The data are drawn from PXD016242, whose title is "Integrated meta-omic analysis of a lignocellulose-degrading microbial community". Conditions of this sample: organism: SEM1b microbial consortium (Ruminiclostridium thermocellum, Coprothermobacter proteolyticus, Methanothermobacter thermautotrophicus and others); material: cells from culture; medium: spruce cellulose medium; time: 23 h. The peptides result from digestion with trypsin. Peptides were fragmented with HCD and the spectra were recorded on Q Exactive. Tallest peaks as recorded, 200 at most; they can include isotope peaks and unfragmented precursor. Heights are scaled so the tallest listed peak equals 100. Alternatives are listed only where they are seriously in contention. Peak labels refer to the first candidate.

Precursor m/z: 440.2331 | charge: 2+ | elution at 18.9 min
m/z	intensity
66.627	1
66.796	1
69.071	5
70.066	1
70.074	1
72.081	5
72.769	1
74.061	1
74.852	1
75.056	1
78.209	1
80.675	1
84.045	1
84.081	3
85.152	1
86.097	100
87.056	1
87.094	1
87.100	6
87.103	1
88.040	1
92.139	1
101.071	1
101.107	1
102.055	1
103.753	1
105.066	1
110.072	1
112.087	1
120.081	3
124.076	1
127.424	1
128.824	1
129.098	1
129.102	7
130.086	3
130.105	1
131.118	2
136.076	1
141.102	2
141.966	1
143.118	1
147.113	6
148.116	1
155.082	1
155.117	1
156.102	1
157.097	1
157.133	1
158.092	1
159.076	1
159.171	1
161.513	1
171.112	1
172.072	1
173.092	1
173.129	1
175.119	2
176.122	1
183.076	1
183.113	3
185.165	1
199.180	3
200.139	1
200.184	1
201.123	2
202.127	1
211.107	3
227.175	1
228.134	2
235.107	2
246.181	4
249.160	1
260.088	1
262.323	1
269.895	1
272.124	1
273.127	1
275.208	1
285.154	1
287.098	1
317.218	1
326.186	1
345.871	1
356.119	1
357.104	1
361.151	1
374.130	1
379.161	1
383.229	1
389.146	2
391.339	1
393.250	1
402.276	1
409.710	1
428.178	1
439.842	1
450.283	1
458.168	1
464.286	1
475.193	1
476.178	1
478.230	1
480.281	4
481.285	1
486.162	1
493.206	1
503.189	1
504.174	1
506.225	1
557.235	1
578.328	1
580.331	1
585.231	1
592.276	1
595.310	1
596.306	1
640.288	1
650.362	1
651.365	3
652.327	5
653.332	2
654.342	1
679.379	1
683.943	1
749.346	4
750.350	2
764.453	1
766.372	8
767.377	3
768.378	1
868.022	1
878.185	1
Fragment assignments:
- y1+, 147.113
- y2+, 246.181
- y3+, 393.250
- y4+, 480.281
- y5+, 595.310
- y6+, 652.327
- y7+, 766.372
- b2+, 228.134
- b3+, 285.154
- y1-H2O+, 129.102
- y1-NH3+, 130.086
- y7-NH3+, 749.346
- b2-NH3+, 211.107
- a2+, 200.139
- NG internal, 172.072
- SF internal, 235.107
- GDS internal, 260.088
- NGD internal, 287.098
- NGDS internal, 374.130
- immonium V, 72.081
- immonium K-NH3, 84.081
- immonium L/I, 86.097
- immonium N, 87.056
- immonium D, 88.040
- immonium K, 101.107
- immonium F, 120.081
- immonium L/I isotope, 87.100
- y1-H2O+ isotope, 130.105
- y1+ isotope, 148.116
- y4+ isotope, 481.285
- y6+ isotope, 653.332
- y7-NH3+ isotope, 750.350
- y7+ isotope, 767.377
- y7+ 2nd isotope, 768.378
Ranking:
1. INGDSFVK - near certain
Modified residues: none | Theoretical neutral mass: 878.4498 Da | Mass error: +2.1 ppm | Matched intensity: 74% | Cleavages seen: 7 of 7 | Species: Acetivibrio thermocellus